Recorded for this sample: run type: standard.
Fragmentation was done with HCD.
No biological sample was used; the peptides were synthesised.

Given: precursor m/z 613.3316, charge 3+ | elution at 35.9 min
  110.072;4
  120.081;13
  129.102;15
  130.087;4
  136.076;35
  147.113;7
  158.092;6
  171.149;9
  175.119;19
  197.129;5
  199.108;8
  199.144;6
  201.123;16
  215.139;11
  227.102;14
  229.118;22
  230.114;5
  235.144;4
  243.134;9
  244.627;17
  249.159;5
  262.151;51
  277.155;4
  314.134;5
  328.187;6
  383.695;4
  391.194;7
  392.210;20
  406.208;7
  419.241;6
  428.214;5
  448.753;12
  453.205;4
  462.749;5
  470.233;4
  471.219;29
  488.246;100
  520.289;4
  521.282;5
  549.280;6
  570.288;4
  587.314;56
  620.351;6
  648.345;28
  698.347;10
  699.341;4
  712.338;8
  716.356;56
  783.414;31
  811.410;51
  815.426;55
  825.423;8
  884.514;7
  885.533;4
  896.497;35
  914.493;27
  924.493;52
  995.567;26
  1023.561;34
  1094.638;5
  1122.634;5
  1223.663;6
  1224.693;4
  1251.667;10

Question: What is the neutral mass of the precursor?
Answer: It is 1836.973 Da, since (m/z − 1.00728) × 3 gives that value.

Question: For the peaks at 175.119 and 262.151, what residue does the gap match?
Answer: The difference is 87.032, which corresponds to serine (S), residue mass 87.032.

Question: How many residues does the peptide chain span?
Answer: Length: 15 residues.

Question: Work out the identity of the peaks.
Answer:
- Imm-Y, 136.076
- y1-NH3, 158.092
- internal-VV-CO, 171.149
- y1, 175.119
- internal-VP, 197.129
- internal-PE-CO, 199.108
- internal-VV, 199.144
- internal-VE-CO, 201.123
- internal-PE, 227.102
- internal-VE, 229.118
- internal-TQ, 230.114
- a2, 235.144
- y4++, 244.627
- internal-YL-CO, 249.159
- y2, 262.151
- internal-YL, 277.155
- internal-PES, 314.134
- internal-VVE, 328.187
- y3, 391.194
- b6++, 406.208
- b3, 419.241
- b7++, 462.749
- y4-H2O, 470.233
- y4-NH3, 471.219
- y4, 488.246
- b4, 520.289
- internal-YRTQ, 549.280
- y5-NH3, 570.288
- y5, 587.314
- a5, 620.351
- b5, 648.345
- y6-H2O, 698.347
- y6, 716.356
- a6, 783.414
- b6, 811.410
- y7, 815.426
- a7, 896.497
- y8, 914.493
- b7, 924.493
- a8, 995.567
- b8, 1023.561
- a9, 1094.638
- b9, 1122.634
- b10, 1251.667

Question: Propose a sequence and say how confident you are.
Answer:
1. VYRTQYLVVEVPESR	0.99

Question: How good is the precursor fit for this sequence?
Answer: Calculated m/z 613.3317 implies an error of -0.2 ppm.